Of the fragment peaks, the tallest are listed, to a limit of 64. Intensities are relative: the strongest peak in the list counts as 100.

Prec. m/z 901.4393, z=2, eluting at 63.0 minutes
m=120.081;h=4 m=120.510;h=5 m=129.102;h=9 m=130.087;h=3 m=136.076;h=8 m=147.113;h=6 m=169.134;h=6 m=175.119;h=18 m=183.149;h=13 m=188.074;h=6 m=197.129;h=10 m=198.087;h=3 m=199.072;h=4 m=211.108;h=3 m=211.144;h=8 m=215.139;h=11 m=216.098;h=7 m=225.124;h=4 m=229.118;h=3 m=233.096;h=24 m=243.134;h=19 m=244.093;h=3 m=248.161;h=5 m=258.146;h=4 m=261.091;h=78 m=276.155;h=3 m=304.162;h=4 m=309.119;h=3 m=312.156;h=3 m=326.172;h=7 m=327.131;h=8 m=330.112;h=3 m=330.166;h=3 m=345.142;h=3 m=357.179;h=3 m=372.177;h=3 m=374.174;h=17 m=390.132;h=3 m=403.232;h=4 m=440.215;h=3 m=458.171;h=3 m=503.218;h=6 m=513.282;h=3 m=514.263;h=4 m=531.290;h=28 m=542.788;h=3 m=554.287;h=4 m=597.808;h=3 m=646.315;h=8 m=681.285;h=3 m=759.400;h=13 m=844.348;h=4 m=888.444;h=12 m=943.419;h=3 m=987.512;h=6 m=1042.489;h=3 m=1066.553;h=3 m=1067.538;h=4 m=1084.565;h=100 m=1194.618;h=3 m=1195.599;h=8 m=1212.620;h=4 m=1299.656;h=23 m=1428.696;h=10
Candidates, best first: {"MEIESQPVELDQVER": "very high, 99%"}
PTMs: none | Formula: C75H124N20O29S | Monoisotopic mass: 1800.8564 Da | Precursor error: +4.3 ppm | Bond coverage: 13 of 14 | Protein: Chaperone protein ClpB (clpB, Q73K92) | Precursor neutral mass: 1800.864 Da
Fragment matches:
169.134,internal PV-CO
175.119,y1
197.129,internal PV
198.087,internal SQ-H2O
211.108,internal VE-H2O
215.139,internal EI-CO
216.098,internal SQ
225.124,internal EI-H2O
229.118,internal VE
233.096,a2
243.134,internal EI
244.093,internal DQ
261.091,b2
304.162,y2
312.156,internal IES-H2O
326.172,internal PVE
327.131,internal ESQ-H2O
330.166,internal IES
345.142,internal ESQ
357.179,internal LDQ
372.177,internal EIE
374.174,b3
403.232,y3
503.218,b4
513.282,y4-H2O
514.263,y4-NH3
531.290,y4
542.788,y9++
554.287,internal PVELD
597.808,y10-H2O++
646.315,y5
759.400,y6
888.444,y7
987.512,y8
1066.553,y9-H2O
1067.538,y9-NH3
1084.565,y9
1194.618,y10-H2O
1195.599,y10-NH3
1212.620,y10
1299.656,y11
1428.696,y12

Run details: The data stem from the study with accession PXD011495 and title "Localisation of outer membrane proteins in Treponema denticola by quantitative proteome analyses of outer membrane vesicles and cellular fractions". Source species: Treponema denticola ATCC 35405. The digest was prepared with trypsin. MS2 spectra: HCD, acquired on Q Exactive.